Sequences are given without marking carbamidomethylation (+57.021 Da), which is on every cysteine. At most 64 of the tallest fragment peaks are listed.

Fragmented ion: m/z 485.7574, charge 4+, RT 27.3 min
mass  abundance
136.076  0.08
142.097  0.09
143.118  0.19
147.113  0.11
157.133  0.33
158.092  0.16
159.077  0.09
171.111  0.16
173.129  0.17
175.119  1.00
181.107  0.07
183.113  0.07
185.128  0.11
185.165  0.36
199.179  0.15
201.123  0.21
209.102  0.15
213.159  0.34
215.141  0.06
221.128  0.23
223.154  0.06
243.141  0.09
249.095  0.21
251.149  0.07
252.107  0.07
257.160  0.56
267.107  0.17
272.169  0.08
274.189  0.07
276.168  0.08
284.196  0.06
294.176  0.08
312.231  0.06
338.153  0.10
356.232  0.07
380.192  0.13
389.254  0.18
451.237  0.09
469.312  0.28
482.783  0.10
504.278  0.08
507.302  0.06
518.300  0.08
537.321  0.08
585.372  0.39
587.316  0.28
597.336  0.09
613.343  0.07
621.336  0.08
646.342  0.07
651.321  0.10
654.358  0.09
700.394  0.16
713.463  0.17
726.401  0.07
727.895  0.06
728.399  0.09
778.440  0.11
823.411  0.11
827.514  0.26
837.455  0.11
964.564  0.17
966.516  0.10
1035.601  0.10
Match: ALEHAFKLEHIM[Oxidation]DLTR - high
Modifications: oxidation on M12
Formula: C86H138N24O25S
Theoretical neutral mass: 1938.9986 Da
Precursor error: +1.0 ppm
Backbone bonds with an ion: 7 of 15
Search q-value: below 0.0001
Observed mass: 1939.000 Da
Marked peaks:
157.133: a(2)
158.092: y(1)-NH3
175.119: y(1)
185.128: b(2)
276.168: y(2)
380.192: internal-LEH
389.254: y(3)
451.237: b(4)
504.278: y(4)
518.300: internal-FKLE
587.316: y(5)-CH4SO
651.321: y(5)

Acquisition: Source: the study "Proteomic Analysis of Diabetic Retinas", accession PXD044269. Organism: Mus musculus. Conditions of this sample: strain: C57BL/6J; material: retina; extract: global proteome (no glycan enrichment). Proteins were subjected to digestion with trypsin. Fragmentation was carried out by HCD, with LTQ Orbitrap Velos as the instrument.